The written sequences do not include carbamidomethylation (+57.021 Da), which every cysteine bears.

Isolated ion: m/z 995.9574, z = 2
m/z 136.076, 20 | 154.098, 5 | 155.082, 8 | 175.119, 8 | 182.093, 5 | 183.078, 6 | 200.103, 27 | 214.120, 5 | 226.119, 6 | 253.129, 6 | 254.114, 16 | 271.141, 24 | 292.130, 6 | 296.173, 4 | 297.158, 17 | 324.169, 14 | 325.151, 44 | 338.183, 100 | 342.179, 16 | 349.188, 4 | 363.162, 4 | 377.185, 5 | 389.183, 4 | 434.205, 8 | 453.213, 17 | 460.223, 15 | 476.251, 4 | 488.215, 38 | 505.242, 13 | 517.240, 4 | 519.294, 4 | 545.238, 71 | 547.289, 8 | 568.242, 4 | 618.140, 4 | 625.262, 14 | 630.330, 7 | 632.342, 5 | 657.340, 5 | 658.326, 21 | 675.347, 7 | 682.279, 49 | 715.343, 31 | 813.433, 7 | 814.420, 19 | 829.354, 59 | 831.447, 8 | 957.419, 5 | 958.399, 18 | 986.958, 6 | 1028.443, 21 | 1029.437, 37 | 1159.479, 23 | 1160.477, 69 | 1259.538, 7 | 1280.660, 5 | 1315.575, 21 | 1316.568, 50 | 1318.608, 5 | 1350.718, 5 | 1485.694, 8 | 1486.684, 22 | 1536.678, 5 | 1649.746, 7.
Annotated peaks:
m/z 175.119: y1
m/z 338.183: y2
m/z 453.213: y3
m/z 568.242: y4
m/z 625.262: y5
m/z 682.279: y6
m/z 829.354: y7
m/z 958.399: y8
m/z 1029.437: y9
m/z 1160.477: y10
m/z 1259.538: y11
m/z 1316.568: y12
m/z 1486.684: y14
m/z 1649.746: y15
m/z 200.103: b2
m/z 271.141: b3
m/z 342.179: b4
m/z 505.242: b5
m/z 675.347: b7
m/z 831.447: b9
m/z 182.093: b2-H2O
m/z 183.078: b2-NH3
m/z 253.129: b3-H2O
m/z 254.114: b3-NH3
m/z 324.169: b4-H2O
m/z 325.151: b4-NH3
m/z 488.215: b5-NH3
m/z 545.238: b6-NH3
m/z 657.340: b7-H2O
m/z 658.326: b7-NH3
m/z 715.343: b8-NH3
m/z 813.433: b9-H2O
m/z 814.420: b9-NH3
m/z 986.958: parent-H2O++
m/z 214.120: int. AAA
m/z 292.130: int. AYG
m/z 377.185: int. AAAY
m/z 136.076: imm Y
Rank 1: QAAAYGLGVMAQ[Deamidated]FGGDDYR
Certainty: very high
Close rivals: none
Modifications: deamidation on Q12 | Elemental formula: C87H127N23O29S | Monoisotopic mass: 1989.8891 Da | Matched intensity: 81% | Protein match: Ran-binding protein 6 (RANBP6, O60518) | Position in protein: 931-949 | Species: Homo sapiens | Observed mass: 1989.900 Da | Stretches of unproven order: Q1-A2, G6-L7

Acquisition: Sampled organism(s): Homo sapiens. Digestion protease: trypsin. How were the ions fragmented? By HCD.